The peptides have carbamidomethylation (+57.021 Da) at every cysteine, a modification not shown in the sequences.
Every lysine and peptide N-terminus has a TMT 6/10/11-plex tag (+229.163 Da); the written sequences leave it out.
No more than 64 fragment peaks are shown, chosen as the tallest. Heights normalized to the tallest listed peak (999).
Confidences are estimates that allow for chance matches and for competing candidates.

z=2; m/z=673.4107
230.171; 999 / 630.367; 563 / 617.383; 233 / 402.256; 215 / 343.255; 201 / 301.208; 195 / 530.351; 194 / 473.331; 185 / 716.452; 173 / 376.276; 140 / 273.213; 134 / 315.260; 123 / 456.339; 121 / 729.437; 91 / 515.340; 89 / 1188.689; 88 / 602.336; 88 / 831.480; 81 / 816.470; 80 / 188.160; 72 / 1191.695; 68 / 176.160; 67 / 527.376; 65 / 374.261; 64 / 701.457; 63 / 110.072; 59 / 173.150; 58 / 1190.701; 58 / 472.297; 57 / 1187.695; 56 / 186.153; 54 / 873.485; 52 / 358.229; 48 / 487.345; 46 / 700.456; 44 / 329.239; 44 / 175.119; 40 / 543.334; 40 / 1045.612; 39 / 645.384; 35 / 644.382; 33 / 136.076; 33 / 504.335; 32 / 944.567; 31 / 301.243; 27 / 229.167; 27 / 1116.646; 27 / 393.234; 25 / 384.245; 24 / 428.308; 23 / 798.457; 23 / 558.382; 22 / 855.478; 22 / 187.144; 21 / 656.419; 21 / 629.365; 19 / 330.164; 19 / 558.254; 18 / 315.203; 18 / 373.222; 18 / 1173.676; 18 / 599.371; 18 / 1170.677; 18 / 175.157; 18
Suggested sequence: ATIDVSGPK (prob. 0.99)
PTMs: only the fixed ones; Chemical formula: C54[13C]8H106N12[15N]2O18; Calculated monoisotopic mass: 1344.8019 Da; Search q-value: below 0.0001; From protein: AHNAK nucleoprotein (Ahnak, E9Q616); Location: 1152-1160; Neutral mass: 1344.807 Da
Annotation: y1 +K = 376.276, y2 +P = 473.331, y3 +G = 530.351, y4 +S = 617.383, y5 +V = 716.452, y6 +D = 831.480, y7 +I = 944.567, y8 +T = 1045.612, b1 +A = 301.208, b2 +T = 402.256, b3 +I = 515.340, b4 +D = 630.367, b5 +V = 729.437, b6 +S = 816.470, b7 +G = 873.485, y4-H2O = 599.371, b2-H2O = 384.245, b6-H2O = 798.457, b7-H2O = 855.478, a1 = 273.213, a2 = 374.261, a3 = 487.345, int. TID = 330.164, tag ion = 230.171

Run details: Biological source: Mus musculus. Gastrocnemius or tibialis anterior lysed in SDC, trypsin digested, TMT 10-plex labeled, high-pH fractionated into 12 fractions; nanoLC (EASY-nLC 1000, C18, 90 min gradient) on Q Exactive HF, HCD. Experimental condition: material: skeletal muscle. Peptides were produced with trypsin as the protease. Which instrument? Q Exactive HF.